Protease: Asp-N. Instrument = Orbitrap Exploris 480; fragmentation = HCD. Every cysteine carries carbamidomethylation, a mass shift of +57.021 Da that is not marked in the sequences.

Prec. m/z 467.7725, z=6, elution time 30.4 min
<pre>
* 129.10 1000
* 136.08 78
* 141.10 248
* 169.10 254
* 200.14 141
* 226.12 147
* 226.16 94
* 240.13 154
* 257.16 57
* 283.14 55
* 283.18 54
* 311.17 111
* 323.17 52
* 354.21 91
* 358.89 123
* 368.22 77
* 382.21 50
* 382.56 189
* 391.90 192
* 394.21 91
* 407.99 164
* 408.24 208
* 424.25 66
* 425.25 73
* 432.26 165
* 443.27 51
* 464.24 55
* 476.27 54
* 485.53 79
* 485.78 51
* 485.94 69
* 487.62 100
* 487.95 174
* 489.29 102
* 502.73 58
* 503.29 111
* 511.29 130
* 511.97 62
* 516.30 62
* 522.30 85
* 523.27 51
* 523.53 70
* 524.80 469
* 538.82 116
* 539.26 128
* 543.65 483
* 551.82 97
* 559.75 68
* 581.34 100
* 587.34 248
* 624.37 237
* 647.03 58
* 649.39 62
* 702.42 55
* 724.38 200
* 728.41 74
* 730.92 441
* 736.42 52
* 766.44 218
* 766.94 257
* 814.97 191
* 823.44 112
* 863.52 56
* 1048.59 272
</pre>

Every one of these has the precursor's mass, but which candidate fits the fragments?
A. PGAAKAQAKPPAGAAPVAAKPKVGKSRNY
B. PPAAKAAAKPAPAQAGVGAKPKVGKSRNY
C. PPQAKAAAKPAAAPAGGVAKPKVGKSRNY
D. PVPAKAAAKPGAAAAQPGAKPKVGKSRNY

The peptide is PPQAKAAAKPAAAPAGGVAKPKVGKSRNY (C).

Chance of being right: 0.99
Peak labels:
- 136.08: Y immonium
- 141.10: int. PA-CO
- 169.10: int. PA
- 200.14: int. AK
- 226.12: int. PQ
- 226.16: int. KP
- 240.13: int. PAA
- 283.14: int. PAGG
- 311.17: int. PAAA
- 323.17: b3
- 368.22: b12 3+
- 382.21: int. PAGGV
- 391.90: b13 3+
- 394.21: b4
- 424.25: b14 3+
- 425.25: int. PQAK
- 432.26: b9 2+
- 476.27: y8 2+
- 485.94: b17 3+
- 487.62: y14 3+
- 487.95: y14 3+ iso1
- 511.29: y15 3+
- 516.30: b11 2+
- 522.30: b5
- 524.80: y9 2+
- 539.26: y4
- 543.65: y16 3+
- 551.82: b12 2+
- 587.34: b13 2+
- 624.37: y11 2+
- 647.03: y20 3+
- 702.42: y13 2+
- 724.38: y6
- 728.41: b17 2+
- 730.92: y14 2+
- 766.44: y15 2+
- 766.94: y15 2+ iso1
- 814.97: y16 2+
- 823.44: y7
- 863.52: b9
- 1048.59: y9